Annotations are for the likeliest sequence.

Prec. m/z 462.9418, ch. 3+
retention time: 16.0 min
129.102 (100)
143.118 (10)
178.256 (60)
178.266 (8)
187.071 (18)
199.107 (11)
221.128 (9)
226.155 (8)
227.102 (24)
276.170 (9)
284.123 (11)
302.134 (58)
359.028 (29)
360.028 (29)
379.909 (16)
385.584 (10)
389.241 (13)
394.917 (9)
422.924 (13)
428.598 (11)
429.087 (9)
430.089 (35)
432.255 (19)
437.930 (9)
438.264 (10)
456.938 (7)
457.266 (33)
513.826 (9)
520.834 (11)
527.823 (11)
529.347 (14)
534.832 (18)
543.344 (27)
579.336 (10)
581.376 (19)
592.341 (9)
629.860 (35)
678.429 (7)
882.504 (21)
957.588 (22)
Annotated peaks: y2-H2O 187.071 | y3-H2O 284.123 | y3 302.134 | precursor-H2O³⁺ 456.938 | precursor-NH3³⁺ 457.266 | b9-NH3²⁺ 534.832 | b9²⁺ 543.344 | y10²⁺ 579.336 | int(PKKNI) 581.376 | y11²⁺ 629.860 | int(PKKNIP) 678.429 | y8 882.504
Rank 1: KTFKPKKNIPEG
Confidence: probable, 90%
Formula: C64H107N17O17; Intensity explained: 34%; Observed mass: 1385.804 Da; Residues whose order the peaks leave open: F3-K4, P5-I9, P10-G12

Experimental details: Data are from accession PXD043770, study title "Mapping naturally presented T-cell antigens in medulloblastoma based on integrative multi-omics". The analysed material came from Homo sapiens. The samples were not digested with a protease. Mass spectrometer Orbitrap Fusion Lumos, fragmentation HCD.